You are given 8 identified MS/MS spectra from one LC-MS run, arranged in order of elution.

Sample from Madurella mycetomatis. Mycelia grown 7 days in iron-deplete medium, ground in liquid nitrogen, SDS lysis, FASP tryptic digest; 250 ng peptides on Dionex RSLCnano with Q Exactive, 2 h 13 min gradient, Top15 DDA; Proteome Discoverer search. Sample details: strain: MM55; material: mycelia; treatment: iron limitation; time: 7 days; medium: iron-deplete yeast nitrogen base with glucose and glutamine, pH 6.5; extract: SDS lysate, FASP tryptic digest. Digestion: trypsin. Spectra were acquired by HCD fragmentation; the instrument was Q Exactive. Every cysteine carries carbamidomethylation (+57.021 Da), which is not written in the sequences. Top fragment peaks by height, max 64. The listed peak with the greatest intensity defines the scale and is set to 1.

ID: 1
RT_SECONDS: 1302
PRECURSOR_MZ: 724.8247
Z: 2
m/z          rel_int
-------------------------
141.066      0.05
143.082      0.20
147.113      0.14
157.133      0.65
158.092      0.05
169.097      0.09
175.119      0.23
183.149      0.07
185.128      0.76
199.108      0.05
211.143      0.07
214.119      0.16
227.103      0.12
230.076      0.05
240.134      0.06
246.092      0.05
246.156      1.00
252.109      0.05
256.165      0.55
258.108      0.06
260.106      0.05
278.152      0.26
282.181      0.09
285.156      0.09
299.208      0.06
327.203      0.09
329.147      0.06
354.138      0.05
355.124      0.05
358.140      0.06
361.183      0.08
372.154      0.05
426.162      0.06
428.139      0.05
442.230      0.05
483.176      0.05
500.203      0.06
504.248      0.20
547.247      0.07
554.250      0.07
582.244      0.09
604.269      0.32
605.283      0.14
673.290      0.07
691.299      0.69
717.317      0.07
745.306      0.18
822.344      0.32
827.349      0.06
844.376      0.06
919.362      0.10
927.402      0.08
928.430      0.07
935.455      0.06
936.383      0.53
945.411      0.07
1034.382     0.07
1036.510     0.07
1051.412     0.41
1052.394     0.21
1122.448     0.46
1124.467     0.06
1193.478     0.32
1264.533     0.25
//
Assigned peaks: 175.119 y1, 246.156 y2, 361.183 y3, 547.247 y5, 604.269 y6, 691.299 y7, 822.344 y8, 936.383 y9, 1051.412 y10, 1122.448 y11, 1193.478 y12, 1264.533 y13, 185.128 b2, 256.165 b3, 327.203 b4, 158.092 y1-NH3, 673.290 y7-H2O, 919.362 y9-NH3, 1034.382 y10-NH3, 157.133 a2, 299.208 a4, 143.082 internal AA, 214.119 internal AAA, 230.076 internal DN, 246.092 internal NM, 258.108 internal AAD, 329.147 internal AAAD, 372.154 internal AADN
Candidates, best first:
* AIAAADNMSGGEDAR [near certain]
Source protein: Essential for maintenance of the cell wall protein 1 (MMYC01_201710, A0A175WF52)
Measured neutral mass: 1447.635 Da
Residues the ladder does not order: A1-I2, G11-E12

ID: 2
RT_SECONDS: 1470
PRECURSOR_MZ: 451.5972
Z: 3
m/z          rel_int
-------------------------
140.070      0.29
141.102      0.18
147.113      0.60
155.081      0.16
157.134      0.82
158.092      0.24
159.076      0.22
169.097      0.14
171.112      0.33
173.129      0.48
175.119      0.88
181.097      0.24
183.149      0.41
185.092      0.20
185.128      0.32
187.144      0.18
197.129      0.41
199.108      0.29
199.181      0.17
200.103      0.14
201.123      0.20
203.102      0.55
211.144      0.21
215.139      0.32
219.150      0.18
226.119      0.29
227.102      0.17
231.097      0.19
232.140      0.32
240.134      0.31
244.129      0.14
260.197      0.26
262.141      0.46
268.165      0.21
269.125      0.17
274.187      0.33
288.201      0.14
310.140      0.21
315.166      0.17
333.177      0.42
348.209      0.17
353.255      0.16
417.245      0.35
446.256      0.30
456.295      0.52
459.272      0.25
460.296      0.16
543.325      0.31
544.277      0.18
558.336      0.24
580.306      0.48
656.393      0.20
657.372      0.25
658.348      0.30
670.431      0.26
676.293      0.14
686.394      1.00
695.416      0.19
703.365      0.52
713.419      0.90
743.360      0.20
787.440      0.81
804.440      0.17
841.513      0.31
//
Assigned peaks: 147.113 y1, 262.141 y2, 333.177 y3, 446.256 y4, 656.393 y6, 713.419 y7, 841.513 y8, 185.128 b2, 244.129 y2-H2O, 315.166 y3-H2O, 348.209 y7-H2O++, 157.134 a2, 268.165 internal GPL
Candidates, best first:
* LAPTEKGPLLADK [near certain]
Source protein: Nuclear segregation protein BFR1 (MMYC01_200997, A0A175WF23)
Measured neutral mass: 1351.770 Da
Residues the ladder does not order: L1-A2, P3-E5, P8-L9

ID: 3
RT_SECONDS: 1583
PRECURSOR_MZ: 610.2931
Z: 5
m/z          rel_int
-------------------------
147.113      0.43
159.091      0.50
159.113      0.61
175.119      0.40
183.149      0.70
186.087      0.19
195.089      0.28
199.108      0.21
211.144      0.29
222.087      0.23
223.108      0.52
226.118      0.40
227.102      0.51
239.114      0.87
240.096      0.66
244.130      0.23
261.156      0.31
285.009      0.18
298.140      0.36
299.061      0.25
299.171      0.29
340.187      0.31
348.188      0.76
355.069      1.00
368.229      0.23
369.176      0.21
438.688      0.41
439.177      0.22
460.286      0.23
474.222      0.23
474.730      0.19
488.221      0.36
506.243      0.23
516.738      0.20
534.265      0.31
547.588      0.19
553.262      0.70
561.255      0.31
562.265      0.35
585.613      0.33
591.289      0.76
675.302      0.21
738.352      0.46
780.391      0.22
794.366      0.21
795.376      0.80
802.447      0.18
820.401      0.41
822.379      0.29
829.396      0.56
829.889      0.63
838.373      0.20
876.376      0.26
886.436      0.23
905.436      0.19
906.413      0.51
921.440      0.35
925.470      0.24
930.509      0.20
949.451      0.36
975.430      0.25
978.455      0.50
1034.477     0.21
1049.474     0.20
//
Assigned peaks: 147.113 y1, 261.156 y2, 348.188 y3, 534.265 y4, 591.289 y5, 738.352 y6, 795.376 y7, 239.114 b2, 561.255 b6, 876.376 b9, 438.688 b9++, 975.430 b10, 488.221 b10++, 516.738 b11++, 829.396 b17++, 553.262 b17+++, 585.613 b18+++, 244.130 y2-NH3, 905.436 y8-H2O, 906.413 y8-NH3, 1034.477 y9-NH3, 183.149 internal PI-CO, 186.087 internal QG, 195.089 internal HG, 199.108 internal EP-CO, 211.144 internal PI, 227.102 internal EP, 298.140 internal PEA, 340.187 internal PIE, 369.176 internal PEAA, 159.091 W immonium
Candidates, best first:
* THGAGHSNNVGKEPEAAPIEQQGFGWSNK [near certain]
Source protein: Catalase-peroxidase (katG, A0A175WC99)
Measured neutral mass: 3046.429 Da
Residues the ladder does not order: T1-H2, G3-H6, S7-N9, K12-A17, I19-Q22

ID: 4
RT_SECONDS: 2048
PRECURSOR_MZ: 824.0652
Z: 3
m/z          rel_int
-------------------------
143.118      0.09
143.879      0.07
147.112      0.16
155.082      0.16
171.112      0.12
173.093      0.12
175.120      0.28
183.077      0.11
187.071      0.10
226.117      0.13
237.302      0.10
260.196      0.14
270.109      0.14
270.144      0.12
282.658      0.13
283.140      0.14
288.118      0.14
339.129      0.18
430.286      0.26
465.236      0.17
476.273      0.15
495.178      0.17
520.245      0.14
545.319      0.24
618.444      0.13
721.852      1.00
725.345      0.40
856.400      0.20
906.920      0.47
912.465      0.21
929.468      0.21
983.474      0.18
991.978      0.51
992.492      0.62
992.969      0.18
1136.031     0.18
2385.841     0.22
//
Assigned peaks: 175.120 y1, 430.286 y3, 545.319 y4, 929.468 y8, 465.236 y8++, 721.852 y14++, 856.400 y17++, 906.920 y18++, 991.978 y20++, 288.118 b3, 912.465 y8-NH3, 983.474 y9-NH3, 183.077 b2-H2O, 270.109 b3-H2O, 173.093 a2, 143.118 internal LG-CO, 155.082 internal GP, 171.112 internal LG, 187.071 internal GE, 270.144 internal APT
Candidates, best first:
* EASSLGLTGPDGGEAQAPTADDVRR [very likely]
Source protein: Pre-mRNA-splicing factor cef-1 (MMYC01_203577, A0A175W991)
Measured neutral mass: 2469.174 Da
Residues the ladder does not order: E1-S3, S4-L5, G6-L7, G9-D11, G12-A17, P18-D21, V23-R24

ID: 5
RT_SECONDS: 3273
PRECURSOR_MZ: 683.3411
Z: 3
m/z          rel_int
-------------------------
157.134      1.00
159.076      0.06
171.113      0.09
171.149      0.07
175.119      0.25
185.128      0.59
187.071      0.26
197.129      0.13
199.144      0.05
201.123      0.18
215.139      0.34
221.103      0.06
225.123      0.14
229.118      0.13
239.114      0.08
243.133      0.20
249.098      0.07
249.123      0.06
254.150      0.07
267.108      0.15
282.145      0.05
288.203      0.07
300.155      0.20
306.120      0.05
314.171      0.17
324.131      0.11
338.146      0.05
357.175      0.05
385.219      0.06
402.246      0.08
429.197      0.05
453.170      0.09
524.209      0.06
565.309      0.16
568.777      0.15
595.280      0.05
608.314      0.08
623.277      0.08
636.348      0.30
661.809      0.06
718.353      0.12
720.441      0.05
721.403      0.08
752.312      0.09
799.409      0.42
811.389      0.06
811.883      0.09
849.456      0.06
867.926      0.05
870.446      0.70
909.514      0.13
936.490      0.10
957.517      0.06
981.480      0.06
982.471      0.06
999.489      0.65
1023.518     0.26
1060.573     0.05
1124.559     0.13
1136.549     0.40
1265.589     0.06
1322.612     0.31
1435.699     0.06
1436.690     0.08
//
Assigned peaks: 175.119 y1, 288.203 y2, 402.246 y3, 565.309 y4, 636.348 y5, 799.409 y6, 870.446 y7, 999.489 y8, 1136.549 y9, 568.777 y9++, 1265.589 y10, 1322.612 y11, 661.809 y11++, 1435.699 y12, 718.353 y12++, 811.389 y14++, 867.926 y15++, 185.128 b2, 314.171 b3, 385.219 y3-NH3, 981.480 y8-H2O, 982.471 y8-NH3, 157.134 a2, 159.076 internal GE-CO, 171.113 internal LG, 187.071 internal GE, 215.139 internal LE-CO, 225.123 internal LE-H2O, 239.114 internal EH-CO, 243.133 internal LE, 249.098 internal EH-H2O, 267.108 internal EH, 282.145 internal ELG-H2O, 300.155 internal ELG, 306.120 internal GEH-H2O, 324.131 internal GEH, 338.146 internal HEA, 357.175 internal GELG, 429.197 internal ELGE, 453.170 internal GEHE, 811.883 y14++ M+1, 1436.690 y12 M+1
Candidates, best first:
* ALELGELGEHEAYAYNLR [near certain]
Measured neutral mass: 2047.001 Da
Residues the ladder does not order: A1-L2, G5-E6
Probably co-isolated: DLISSGAIGNVYR (2+, m/z 682.86): 229.118 b2, 608.314 y5, 721.403 y6, 849.456 y8, 936.490 y9, 1023.518 y10

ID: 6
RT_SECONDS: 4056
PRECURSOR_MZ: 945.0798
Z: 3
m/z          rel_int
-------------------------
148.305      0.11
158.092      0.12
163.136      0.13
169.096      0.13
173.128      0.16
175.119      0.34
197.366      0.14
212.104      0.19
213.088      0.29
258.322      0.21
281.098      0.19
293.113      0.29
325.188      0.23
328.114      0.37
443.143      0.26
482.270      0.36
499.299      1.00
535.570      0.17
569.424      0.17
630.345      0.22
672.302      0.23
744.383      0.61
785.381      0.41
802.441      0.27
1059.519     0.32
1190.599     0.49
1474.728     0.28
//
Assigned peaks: 175.119 y1, 499.299 y4, 630.345 y5, 744.383 y6, 1059.519 y9, 293.113 b2, 672.302 b5, 785.381 b6, 158.092 y1-NH3, 482.270 y4-NH3, 212.104 internal PN, 213.088 internal PD, 325.188 internal PNL, 328.114 internal PDD, 443.143 internal PDDD
Candidates, best first:
* YEELHIDMDVDSPDDDSINMPNLR [very likely]
Source protein: Protein kinase C-like (MMYC01_203944, A0A175WB61)
Measured neutral mass: 2832.218 Da
Residues the ladder does not order: Y1-E2, E3-H5, D7-D15, D16-I18, P21-L23

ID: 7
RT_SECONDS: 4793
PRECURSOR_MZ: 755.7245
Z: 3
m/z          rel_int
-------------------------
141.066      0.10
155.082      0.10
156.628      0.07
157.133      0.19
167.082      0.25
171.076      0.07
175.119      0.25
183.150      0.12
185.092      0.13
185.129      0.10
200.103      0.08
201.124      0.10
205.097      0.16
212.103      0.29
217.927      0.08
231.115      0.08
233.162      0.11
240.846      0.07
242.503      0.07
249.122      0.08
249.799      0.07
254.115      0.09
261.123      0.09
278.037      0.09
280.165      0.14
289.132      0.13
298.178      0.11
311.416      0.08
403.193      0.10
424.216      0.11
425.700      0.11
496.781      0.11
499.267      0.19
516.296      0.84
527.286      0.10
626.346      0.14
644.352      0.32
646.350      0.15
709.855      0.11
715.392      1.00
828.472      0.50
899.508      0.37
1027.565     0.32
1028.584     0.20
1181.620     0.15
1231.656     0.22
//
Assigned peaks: 175.119 y1, 516.296 y4, 644.352 y5, 715.392 y6, 828.472 y7, 899.508 y8, 1027.565 y10, 1231.656 y12, 289.132 y2-NH3, 499.267 y4-NH3, 141.066 b2-H2O, 212.103 b3-H2O, 157.133 internal LA-CO, 167.082 internal SP-H2O, 185.092 internal SP, 185.129 internal LA, 200.103 internal AQ, 201.124 internal SL, 205.097 internal GF, 249.122 internal FT, 280.165 internal PSL-H2O, 298.178 internal PSL
Candidates, best first:
* GTAFTSPSLATGFGAALAQPIMR [very likely]
Source protein: Proteasome subunit beta (MMYC01_206302, A0A175VX63)
Measured neutral mass: 2264.152 Da
Residues the ladder does not order: G1-T11, G12-F13, G14-A15, P20-M22

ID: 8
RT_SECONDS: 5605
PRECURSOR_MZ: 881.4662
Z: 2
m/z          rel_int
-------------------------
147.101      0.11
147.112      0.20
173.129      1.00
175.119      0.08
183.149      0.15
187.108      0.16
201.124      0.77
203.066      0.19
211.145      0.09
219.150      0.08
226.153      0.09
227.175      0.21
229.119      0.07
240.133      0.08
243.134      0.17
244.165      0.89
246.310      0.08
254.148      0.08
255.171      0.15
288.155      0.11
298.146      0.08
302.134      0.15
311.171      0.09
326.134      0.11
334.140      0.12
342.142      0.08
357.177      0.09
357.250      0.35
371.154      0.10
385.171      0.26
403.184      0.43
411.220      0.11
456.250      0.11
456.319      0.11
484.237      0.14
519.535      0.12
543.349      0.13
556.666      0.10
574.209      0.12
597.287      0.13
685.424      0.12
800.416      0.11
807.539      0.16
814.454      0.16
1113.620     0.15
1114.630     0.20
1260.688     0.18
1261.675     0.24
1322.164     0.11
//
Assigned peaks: 147.112 y1, 244.165 y2, 357.250 y3, 456.319 y4, 543.349 y5, 685.424 y7, 1113.620 y11, 1260.688 y12, 201.124 b2, 288.155 b3, 403.184 b4, 226.153 y2-H2O, 385.171 b4-H2O, 484.237 b5-H2O, 173.129 a2, 183.149 internal LP-CO, 187.108 internal SV, 203.066 internal SD, 211.145 internal LP, 243.134 internal EL, 302.134 internal SDV, 334.140 internal FGE, 1114.630 y11 M+1
Candidates, best first:
* SLSDVFGELEAASVLPK [near certain]
Source protein: Iridoid synthase (MMYC01_204522, A0A175W4S3)
Measured neutral mass: 1760.918 Da
Residues the ladder does not order: S1-L2, G7-E10